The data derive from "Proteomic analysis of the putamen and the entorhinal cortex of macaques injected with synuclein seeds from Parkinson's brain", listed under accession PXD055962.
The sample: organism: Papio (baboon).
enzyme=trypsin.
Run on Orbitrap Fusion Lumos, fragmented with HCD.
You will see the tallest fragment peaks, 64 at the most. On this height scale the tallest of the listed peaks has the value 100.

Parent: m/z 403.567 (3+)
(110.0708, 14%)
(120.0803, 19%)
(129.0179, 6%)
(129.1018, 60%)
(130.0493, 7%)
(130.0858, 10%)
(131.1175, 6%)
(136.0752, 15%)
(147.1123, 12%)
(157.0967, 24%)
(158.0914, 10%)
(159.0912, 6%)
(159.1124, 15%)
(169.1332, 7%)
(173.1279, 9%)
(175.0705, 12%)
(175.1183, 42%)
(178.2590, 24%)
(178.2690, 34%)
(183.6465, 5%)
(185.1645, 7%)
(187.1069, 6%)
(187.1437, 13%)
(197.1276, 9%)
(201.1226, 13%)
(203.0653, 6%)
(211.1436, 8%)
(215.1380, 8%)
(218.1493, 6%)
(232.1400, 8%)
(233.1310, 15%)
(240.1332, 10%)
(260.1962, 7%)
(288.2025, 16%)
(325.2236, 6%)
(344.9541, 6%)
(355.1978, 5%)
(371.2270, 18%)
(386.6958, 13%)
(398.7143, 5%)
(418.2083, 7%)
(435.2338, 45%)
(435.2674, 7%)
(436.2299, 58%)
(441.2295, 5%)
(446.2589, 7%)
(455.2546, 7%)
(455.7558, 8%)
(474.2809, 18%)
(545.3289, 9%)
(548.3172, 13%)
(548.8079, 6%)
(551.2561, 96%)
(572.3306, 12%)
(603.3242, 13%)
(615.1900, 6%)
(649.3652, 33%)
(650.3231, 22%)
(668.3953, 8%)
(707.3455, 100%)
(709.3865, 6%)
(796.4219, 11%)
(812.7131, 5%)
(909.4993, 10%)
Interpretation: LSVLSHHFIR [99%]
Modifications: none | Molecular formula: C56H89N17O13 | Theoretical neutral mass: 1207.6826 Da | Intensity explained: 18% | Bond coverage: 8 of 9 | Source protein: GPI inositol-deacylase (PGAP1, A0A096N4H9) | Position in protein: 318-327 | Neutral mass: 1207.679 Da | Residues the ladder does not order: L1-S2
Peak identities: y1 175.1183; y2 288.2025; y3 435.2674; y4 572.3306; y5 709.3865; y5++ 355.1978; y6 796.4219; y6++ 398.7143; y7 909.4993; y7++ 455.2546; b2 201.1226; y1-NH3 158.0914; a2 173.1279; immonium H 110.0708; immonium F 120.0803